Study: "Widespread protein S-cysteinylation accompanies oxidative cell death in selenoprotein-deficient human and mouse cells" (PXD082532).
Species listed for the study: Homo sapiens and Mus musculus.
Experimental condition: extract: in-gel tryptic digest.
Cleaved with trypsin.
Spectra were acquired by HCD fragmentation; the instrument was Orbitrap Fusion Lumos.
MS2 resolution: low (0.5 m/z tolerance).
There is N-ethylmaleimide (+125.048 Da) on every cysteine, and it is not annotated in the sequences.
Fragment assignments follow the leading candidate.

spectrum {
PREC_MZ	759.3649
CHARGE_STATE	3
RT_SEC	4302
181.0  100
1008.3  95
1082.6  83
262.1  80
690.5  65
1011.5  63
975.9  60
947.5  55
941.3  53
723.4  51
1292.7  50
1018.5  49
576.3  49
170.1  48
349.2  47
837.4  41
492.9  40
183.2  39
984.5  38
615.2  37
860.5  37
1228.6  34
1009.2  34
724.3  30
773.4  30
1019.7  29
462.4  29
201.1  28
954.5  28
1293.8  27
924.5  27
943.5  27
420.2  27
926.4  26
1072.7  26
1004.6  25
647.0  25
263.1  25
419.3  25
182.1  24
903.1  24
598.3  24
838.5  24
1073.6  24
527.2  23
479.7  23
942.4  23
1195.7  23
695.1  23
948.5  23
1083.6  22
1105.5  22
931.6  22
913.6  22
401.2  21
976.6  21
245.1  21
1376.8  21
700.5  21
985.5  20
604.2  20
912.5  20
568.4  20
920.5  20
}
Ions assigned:
245.1 b2-NH3 or y2-NH3
262.1 b2 or y2
349.2 y3
419.3 b7^2 or y7^2
462.4 y4
492.9 b8^2
647.0 y12^2
690.5 y6
837.4 y7 or b7
924.5 y8
984.5 b8
985.5 b8 isotope
1008.3 y18^2 or b18^2
1011.5 y9
1072.7 y19-H2O^2
1082.6 y10
1083.6 y10 isotope
1195.7 y11
1292.7 y12
1293.8 y12 isotope
What it could be:
  NM[+15.9949]PVNHQFPLASSM[+15.9949]DLLSSR 99%
Elemental formula: C96H154N28O32S2 | Calculated monoisotopic mass: 2275.0725 Da | Precursor mass error: +0.1 ppm | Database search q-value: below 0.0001 | Protein: Breast cancer anti-estrogen resistance protein 3 (BCAR3, O75815) | Position in protein: 12-31 | Precursor neutral mass: 2275.073 Da | Order not fixed by the main ion series: N1-F8, S13-M14, D15-L16, S18-R20